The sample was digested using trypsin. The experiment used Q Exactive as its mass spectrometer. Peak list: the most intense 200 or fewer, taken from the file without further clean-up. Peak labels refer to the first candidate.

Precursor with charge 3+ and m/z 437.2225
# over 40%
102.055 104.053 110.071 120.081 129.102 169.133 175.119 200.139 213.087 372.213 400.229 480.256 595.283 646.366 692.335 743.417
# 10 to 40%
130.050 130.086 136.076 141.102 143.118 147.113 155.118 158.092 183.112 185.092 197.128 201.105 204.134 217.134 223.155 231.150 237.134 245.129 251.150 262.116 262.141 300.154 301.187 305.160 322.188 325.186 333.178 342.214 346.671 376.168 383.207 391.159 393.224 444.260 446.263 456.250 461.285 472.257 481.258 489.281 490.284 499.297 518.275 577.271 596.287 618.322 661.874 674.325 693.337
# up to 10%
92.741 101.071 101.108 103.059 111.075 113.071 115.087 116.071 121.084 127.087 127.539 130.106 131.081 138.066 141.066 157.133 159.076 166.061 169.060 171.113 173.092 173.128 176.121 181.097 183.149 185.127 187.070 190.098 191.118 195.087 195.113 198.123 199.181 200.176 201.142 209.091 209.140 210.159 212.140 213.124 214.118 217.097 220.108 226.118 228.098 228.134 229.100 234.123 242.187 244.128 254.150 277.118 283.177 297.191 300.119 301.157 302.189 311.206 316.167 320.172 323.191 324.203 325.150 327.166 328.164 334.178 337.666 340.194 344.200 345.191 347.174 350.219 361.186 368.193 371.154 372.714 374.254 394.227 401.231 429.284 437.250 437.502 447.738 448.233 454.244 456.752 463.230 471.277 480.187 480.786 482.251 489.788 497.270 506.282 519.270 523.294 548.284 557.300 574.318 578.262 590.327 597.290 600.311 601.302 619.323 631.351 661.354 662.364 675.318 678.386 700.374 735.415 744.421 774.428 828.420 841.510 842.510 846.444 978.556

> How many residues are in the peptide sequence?
The peptide is 11 residues long.

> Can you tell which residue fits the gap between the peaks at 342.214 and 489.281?
They sit 147.067 apart, and that matches phenylalanine (F) (residue mass 147.068).

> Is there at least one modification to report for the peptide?
Nope.

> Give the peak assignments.
ion	m/z
y1	175.12
y2	322.19
y3	393.22
y4	480.26
y5	595.28
y6	692.34
y6++	346.67
b3	342.21
b4	489.28
b5	618.32
y1-NH3	158.09
y2-NH3	305.16
y4-NH3	463.23
y5-H2O	577.27
y5-NH3	578.26
y6-H2O	674.33
y6-H2O++	337.67
b2-H2O	210.16
b3-H2O	324.20
b3-NH3	325.19
b4-NH3	472.26
b5-H2O	600.31
b5-NH3	601.30
a1	101.11
a2	200.18
a4	461.29
a5	590.33
PDS internal	300.12
VNF internal	361.19
PDSA internal	371.15
NFE internal	391.16
Imm-E	102.06
Imm-F	120.08
Imm-E M+1	103.06
Imm-F M+1	121.08
y1 M+1	176.12
y2 M+1	323.19
y6++ M+1	347.17
y3 M+1	394.23
y4 M+1	481.26
b4 M+1	490.28
y5 M+1	596.29
y5 M+2	597.29
b5 M+1	619.32
y6 M+1	693.34

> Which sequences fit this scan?
KVNFEPDSAFR
ID confidence: 0.99
Probably co-isolated: MPFVPQR [z=2] - b2 229.10, b3 376.17, y3 400.23, y4 499.30, y5 646.37, y6 743.42